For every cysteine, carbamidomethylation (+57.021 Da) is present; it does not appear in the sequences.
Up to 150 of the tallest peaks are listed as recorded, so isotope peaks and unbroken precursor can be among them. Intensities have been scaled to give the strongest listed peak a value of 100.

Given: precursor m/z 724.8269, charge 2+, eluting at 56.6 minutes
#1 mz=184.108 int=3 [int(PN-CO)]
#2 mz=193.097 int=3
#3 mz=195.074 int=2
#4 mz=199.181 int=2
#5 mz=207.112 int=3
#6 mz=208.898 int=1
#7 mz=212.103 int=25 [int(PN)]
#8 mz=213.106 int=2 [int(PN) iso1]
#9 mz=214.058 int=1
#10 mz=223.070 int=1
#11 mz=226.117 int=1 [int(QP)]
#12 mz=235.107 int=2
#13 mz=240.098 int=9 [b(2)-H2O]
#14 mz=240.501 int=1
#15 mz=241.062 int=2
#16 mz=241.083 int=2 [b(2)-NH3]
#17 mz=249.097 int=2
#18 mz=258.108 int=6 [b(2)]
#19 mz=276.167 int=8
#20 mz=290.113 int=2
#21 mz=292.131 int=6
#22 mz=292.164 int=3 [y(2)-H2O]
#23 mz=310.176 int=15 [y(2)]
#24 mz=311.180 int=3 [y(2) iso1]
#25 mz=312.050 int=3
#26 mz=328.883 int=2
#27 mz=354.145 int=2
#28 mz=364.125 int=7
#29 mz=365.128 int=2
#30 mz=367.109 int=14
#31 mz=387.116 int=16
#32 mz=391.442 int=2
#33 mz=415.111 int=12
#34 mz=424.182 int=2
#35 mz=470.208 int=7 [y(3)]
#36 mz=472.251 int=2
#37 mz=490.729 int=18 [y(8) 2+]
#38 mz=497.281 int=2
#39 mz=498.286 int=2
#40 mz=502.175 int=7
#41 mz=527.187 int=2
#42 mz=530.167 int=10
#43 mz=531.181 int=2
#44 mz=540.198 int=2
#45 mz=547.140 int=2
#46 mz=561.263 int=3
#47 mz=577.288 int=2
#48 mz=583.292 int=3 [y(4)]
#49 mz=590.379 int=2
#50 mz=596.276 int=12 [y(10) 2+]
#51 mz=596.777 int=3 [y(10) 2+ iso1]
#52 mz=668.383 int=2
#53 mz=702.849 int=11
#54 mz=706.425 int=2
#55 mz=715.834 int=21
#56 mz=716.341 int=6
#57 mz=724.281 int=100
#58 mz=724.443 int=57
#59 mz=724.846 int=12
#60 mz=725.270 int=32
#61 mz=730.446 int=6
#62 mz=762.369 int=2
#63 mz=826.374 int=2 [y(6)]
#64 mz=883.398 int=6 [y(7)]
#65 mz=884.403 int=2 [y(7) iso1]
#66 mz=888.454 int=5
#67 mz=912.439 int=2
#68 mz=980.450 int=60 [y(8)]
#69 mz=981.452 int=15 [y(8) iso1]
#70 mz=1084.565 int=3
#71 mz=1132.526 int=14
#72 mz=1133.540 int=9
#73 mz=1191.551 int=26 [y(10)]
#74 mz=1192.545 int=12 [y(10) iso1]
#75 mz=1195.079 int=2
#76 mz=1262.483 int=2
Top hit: Q(+0.98)QPNPGNELCYK
Est. probability: 55%
Lower-ranked matches: QQ(+0.98)PNPGNELCYK (45%)
Positional isomers that this scan does not fully resolve.
From protein: Tubulin--tyrosine ligase-like protein 12 (TTLL12, Q14166)
Location: 89-100
Species: Homo sapiens
Measured neutral mass: 1447.639 Da

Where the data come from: The sample was prepared from Homo sapiens. Experimental condition: run type: fraction series; material: cell lysate tryptic digest; method: 2D SCX-RP UHPLC-MS/MS, long gradients; fraction: SCX 20 mM salt step. Enzymatic digestion was performed using trypsin. Fragmented by HCD.